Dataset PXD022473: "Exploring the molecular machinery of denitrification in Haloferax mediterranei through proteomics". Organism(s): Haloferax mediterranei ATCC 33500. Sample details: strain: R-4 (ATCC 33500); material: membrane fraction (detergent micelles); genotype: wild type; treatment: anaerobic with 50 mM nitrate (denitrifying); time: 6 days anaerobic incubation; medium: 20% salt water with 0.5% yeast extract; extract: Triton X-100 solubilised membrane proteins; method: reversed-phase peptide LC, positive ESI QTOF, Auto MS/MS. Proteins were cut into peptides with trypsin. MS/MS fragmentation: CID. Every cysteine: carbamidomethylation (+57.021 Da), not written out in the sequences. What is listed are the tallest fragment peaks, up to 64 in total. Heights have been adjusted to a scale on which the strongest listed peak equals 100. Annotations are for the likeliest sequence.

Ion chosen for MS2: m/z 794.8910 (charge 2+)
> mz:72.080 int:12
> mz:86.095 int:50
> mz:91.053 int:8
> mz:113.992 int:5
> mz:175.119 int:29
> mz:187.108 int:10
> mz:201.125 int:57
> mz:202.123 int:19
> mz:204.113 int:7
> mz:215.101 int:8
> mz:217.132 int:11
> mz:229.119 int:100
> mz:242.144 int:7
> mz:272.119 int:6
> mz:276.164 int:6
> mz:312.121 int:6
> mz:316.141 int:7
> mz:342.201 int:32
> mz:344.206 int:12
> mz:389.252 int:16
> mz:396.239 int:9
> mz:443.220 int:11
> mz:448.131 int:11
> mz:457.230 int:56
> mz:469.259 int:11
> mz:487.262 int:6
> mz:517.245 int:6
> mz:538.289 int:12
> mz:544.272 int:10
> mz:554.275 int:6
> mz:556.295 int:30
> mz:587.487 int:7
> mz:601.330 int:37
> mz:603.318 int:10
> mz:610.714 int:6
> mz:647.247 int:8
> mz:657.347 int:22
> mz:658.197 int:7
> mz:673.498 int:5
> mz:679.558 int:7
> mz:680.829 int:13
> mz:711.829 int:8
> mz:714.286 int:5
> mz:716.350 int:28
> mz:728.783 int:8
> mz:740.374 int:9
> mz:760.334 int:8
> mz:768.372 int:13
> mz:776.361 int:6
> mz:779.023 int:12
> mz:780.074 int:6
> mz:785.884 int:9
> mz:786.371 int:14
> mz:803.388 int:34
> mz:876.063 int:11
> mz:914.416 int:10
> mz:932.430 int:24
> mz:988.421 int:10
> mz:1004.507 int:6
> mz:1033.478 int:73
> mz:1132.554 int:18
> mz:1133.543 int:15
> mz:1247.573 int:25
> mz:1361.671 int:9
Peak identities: 175.119 (y1 +R); 389.252 (y3 +TI); 601.330 (y5 +PD); 716.350 (y6 +D); 803.388 (y7 +S); 932.430 (y8 +E); 1033.478 (y9 +T); 517.245 (y9(2+)); 1132.554 (y10 +V); 1247.573 (y11 +D); 680.829 (y12(2+) +I); 229.119 (b2 +DI); 342.201 (b3 +I); 457.230 (b4 +D); 556.295 (b5 +V); 657.347 (b6 +T); 914.416 (y8-H2O); 538.289 (b5-H2O); 768.372 (b7-H2O); 201.125 (a2); 785.884 (p-H2O(2+)); 786.371 (p-NH3(2+)); 187.108 (DV-CO internal); 215.101 (DV internal); 72.080 (immonium V); 86.095 (immonium L/I)
ID: DIIDVTESDPDTIR
Match confidence: 99%
Bonds covered: 10 of 13
Organism: Haloferax mediterranei
Precursor neutral mass: 1587.767 Da
Order taken from the database: D1-I2, P10-D11, T12-I13